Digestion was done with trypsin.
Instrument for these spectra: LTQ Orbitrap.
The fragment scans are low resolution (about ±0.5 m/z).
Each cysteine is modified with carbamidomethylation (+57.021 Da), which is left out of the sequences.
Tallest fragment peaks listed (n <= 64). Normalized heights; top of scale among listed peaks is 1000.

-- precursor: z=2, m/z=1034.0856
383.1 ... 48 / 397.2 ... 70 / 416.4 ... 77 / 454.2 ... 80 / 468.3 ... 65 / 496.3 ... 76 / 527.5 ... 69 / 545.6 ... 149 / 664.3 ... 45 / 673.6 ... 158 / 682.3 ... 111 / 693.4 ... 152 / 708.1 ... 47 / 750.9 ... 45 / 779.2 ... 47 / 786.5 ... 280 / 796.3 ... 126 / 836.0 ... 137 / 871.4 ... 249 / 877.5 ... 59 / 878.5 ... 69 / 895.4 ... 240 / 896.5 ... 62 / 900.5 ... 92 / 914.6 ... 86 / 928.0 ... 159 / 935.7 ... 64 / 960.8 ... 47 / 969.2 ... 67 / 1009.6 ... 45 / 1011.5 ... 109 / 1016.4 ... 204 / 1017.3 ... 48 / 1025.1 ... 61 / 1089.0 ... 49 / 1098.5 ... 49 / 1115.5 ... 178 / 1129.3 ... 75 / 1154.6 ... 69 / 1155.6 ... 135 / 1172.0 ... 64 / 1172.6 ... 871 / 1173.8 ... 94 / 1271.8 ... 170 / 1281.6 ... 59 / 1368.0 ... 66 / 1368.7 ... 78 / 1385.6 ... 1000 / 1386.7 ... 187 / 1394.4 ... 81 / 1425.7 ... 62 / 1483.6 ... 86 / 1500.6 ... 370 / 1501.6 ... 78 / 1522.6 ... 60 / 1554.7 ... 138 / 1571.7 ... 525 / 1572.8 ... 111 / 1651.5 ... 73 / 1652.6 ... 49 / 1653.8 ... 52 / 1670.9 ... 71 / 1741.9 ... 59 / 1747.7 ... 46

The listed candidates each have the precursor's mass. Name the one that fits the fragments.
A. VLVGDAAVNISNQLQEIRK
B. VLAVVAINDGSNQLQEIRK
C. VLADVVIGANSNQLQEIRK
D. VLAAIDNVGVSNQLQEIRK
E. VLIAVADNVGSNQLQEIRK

VLIAVADNVGSNQLQEIRK, choice E.

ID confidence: 0.99
Ion assignments: y3 at 416.4, y7 at 914.6, y9 at 1115.5, y10 at 1172.6, y11 at 1271.8, y12 at 1385.6, y12(2+) at 693.4, y13 at 1500.6, y13(2+) at 750.9, y14 at 1571.7, y15 at 1670.9, y15(2+) at 836.0, y16 at 1741.9, y16(2+) at 871.4, y17(2+) at 928.0, b4 at 397.2, b5 at 496.3, b7 at 682.3, b8 at 796.3, b9 at 895.4, b13 at 1281.6, b14 at 1394.4, b15 at 1522.6, y9-NH3 at 1098.5, y10-H2O at 1154.6, y10-NH3 at 1155.6, y12-NH3 at 1368.7, y13-NH3 at 1483.6, y14-NH3 at 1554.7, b7-H2O at 664.3, b8-NH3 at 779.2, b9-H2O at 877.5, b9-NH3 at 878.5, a5 at 468.3, y6 or y14(2+) at 786.5, y8-NH3 or a11 at 1011.5, precursor-H2O(2+) at 1025.1, y10+i at 1173.8, y12+i at 1386.7, y13+i at 1501.6, y14+i at 1572.8